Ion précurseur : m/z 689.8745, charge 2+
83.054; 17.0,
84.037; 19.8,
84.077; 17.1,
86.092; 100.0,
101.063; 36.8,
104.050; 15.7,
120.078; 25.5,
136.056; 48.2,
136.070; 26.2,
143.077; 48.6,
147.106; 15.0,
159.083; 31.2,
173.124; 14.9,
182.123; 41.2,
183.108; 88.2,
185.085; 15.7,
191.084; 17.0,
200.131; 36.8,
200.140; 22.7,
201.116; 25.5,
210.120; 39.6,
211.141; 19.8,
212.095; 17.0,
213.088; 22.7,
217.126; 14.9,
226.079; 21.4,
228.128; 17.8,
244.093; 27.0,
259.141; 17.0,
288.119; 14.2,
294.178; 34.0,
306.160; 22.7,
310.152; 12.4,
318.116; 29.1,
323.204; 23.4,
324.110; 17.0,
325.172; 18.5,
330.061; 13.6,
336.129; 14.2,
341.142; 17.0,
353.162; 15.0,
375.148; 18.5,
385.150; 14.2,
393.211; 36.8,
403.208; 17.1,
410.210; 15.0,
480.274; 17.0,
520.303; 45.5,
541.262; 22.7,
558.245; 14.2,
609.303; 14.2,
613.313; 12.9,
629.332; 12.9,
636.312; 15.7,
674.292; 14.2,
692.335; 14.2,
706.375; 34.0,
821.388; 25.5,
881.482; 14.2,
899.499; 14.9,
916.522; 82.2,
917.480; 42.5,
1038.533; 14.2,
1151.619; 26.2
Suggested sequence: QVISIQTEWFK (confidence 0.90)
Mods: none
Calculated mass: 1377.7293 Da
Precursor mass error: +3.8 ppm
Matched intensity: 15%
Cleavages seen: 5 of 10
Order not fixed by the main ion series: Q1-V2, S4-T7, F10-K11
Peak annotations:
  210.120 b2-H2O
  294.178 y2
  1151.619 y9
  821.388 y6-NH3
  323.204 b3-H2O
  200.140 a2
  899.499 b8
  1038.533 y8
  609.303 y4
  692.335 y5-H2O
  881.482 b8-H2O

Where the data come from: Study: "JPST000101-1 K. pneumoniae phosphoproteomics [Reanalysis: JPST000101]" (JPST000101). Material from Klebsiella pneumoniae was analysed. Experimental condition: extract: phosphopeptide enrichment. The digest was prepared with trypsin. The mass spectrometer used for acquisition was TripleTOF 5600.